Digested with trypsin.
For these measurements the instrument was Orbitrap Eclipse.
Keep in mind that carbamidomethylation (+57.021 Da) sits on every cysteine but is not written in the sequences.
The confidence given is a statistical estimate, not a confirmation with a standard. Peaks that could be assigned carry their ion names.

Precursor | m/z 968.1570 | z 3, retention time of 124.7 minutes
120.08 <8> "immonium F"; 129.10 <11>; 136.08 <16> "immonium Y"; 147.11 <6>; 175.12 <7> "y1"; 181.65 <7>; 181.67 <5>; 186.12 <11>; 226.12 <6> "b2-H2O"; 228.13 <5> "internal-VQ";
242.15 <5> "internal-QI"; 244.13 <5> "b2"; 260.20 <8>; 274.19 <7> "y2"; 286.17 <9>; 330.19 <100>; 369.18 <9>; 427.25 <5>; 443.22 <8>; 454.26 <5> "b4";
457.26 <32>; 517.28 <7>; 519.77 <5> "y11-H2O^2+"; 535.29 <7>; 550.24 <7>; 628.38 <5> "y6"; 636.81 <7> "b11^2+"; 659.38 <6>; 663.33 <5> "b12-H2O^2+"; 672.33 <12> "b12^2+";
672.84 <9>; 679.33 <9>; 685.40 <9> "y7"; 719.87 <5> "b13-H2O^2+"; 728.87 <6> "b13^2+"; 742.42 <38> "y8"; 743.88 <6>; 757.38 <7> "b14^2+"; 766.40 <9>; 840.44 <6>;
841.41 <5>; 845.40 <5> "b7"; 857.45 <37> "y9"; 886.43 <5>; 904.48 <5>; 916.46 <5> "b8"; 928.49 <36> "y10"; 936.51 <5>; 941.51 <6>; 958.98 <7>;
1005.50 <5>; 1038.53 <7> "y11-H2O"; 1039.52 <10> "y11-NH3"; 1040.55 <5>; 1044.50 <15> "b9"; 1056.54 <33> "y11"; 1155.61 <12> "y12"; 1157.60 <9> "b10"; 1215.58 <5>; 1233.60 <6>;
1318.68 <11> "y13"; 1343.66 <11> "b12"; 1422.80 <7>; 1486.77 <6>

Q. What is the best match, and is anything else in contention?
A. KDPIFDEAQIDAIGAYVQAN(deam)GGGPTVVR
Posterior probability: 99%

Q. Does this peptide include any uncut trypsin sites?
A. The count is 1, after K1.

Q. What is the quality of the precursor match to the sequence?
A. The m/z should be 968.1576 in theory, so the error is -0.6 ppm.